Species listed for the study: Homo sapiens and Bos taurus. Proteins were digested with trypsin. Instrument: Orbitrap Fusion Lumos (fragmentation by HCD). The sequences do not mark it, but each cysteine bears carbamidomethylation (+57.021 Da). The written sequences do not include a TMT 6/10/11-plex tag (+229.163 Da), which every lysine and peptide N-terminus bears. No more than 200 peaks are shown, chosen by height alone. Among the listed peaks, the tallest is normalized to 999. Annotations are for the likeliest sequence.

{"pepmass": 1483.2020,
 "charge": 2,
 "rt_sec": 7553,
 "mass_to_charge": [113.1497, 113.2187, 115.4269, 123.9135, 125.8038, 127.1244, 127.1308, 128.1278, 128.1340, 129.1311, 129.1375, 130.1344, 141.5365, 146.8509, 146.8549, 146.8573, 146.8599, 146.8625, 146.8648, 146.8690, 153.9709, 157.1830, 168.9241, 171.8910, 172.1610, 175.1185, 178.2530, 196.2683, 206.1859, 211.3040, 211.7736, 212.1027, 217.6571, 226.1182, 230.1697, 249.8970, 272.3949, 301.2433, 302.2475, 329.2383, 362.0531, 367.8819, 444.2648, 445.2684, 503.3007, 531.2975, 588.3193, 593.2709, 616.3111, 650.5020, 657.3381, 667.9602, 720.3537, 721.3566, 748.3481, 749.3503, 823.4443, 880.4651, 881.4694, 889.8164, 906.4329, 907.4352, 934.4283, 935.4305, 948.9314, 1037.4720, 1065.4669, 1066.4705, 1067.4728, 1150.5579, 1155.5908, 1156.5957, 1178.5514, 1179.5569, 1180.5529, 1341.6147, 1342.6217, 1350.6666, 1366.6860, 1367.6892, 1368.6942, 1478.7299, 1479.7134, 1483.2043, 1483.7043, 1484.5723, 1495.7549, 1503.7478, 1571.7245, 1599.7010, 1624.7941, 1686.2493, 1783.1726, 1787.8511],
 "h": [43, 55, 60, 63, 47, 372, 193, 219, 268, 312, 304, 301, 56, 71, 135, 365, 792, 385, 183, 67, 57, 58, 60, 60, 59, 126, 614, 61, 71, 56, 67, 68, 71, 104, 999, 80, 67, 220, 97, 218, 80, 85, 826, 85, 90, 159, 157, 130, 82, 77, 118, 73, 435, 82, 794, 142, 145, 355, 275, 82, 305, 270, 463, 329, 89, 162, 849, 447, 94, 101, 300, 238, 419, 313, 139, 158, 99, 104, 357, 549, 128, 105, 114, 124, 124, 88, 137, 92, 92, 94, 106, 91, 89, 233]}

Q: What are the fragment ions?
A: 175.1185 y_1+ +R, 823.4443 y_6+, 880.4651 y_7+ +G, 1495.7549 y_12+, 1624.7941 y_13+ +E, 329.2383 b_1+ +V, 444.2648 b_2+ +D, 531.2975 b_3+ +S, 588.3193 b_4+ +G, 748.3481 b_5+ +C, 934.4283 b_6+ +W, 1065.4669 b_7+ +M, 1178.5514 b_8+ +I, 1341.6147 b_9+ +Y, 1478.7299 y_12-NH3+, 301.2433 a_1+, 503.3007 a_3+, 720.3537 a_5+, 906.4329 a_6+, 1037.4720 a_7+, 1150.5579 a_8+, 1483.2043 parent++, 212.1027 PN internal, 226.1182 QP internal, 230.1697 tag ion, 127.1244 reporter, 127.1308 reporter, 128.1278 reporter, 128.1340 reporter, 129.1311 reporter, 129.1375 reporter, 130.1344 reporter, 302.2475 a_1+ isotope, 445.2684 b_2+ isotope, 721.3566 a_5+ isotope, 749.3503 b_5+ isotope, 881.4694 y_7+ isotope, 907.4352 a_6+ isotope, 935.4305 b_6+ isotope, 1066.4705 b_7+ isotope, 1067.4728 b_7+ 2nd isotope, 1179.5569 b_8+ isotope, 1180.5529 b_8+ 2nd isotope, 1342.6217 b_9+ isotope, 1479.7134 y_12-NH3+ isotope, 1483.7043 parent++ isotope

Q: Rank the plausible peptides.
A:
* VDSGCWMIYEQPNYLGPQYFLR, probability 0.90